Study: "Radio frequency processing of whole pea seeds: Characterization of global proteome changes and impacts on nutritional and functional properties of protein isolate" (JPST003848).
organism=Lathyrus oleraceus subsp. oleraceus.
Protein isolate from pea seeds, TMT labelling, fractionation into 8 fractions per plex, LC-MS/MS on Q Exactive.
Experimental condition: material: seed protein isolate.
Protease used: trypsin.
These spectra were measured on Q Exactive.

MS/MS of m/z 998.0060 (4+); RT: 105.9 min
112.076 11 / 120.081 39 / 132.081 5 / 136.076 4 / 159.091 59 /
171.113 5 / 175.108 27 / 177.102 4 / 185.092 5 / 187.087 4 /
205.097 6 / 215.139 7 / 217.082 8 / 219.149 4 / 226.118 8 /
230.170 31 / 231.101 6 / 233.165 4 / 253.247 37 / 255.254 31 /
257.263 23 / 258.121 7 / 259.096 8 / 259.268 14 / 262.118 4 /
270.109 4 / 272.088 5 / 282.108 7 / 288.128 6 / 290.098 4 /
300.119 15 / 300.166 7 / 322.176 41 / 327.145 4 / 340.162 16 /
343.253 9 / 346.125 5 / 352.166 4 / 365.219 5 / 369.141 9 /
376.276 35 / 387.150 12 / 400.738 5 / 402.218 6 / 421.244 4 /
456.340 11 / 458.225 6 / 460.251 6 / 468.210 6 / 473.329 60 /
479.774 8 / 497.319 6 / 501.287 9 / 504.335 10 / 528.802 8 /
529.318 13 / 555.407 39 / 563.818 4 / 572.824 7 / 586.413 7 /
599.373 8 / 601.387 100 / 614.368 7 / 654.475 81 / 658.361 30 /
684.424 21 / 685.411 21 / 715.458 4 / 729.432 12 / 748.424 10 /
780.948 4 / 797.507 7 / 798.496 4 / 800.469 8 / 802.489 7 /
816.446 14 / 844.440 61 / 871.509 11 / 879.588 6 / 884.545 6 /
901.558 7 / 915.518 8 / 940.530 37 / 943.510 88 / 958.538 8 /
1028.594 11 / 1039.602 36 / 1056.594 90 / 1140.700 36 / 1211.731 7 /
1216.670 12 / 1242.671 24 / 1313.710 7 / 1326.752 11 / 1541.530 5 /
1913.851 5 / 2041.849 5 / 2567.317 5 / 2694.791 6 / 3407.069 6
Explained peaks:
376.276	y(1)
504.335	y(2)
601.387	y(3)
748.424	y(4)
343.253	b(1)
529.318	b(3)
658.361	b(4)
844.440	b(5)
943.510	b(6)
1056.594	b(7)
1242.671	b(8)
1313.710	b(9)
684.424	y(4)-CH4SO
797.507	y(5)-CH4SO
884.545	y(6)-CH4SO
1216.670	y(10)-CH4SO
816.446	a(5)
915.518	a(6)
1028.594	a(7)
272.088	int. SDS-H2O
282.108	int. PSD-H2O
290.098	int. SDS
300.119	int. PSD
346.125	int. SEE
352.166	int. FGF
387.150	int. PSDS
120.081	imm F
159.091	imm W
230.170	cleaved tag
Proposed sequence: [TMT6plex]-LGEEWVLWASEEFGFITPSDSVSTGSSIM[Oxidation]PQK[TMT6plex] [90%]
Molecular formula: C175[13C]8H276N38[15N]2O57S | Monoisotopic mass: 3987.9858 Da | Intensity explained: 46% | Bond coverage: 12 of 31 | Order not shown by the fragments: G2-E3, S10-I28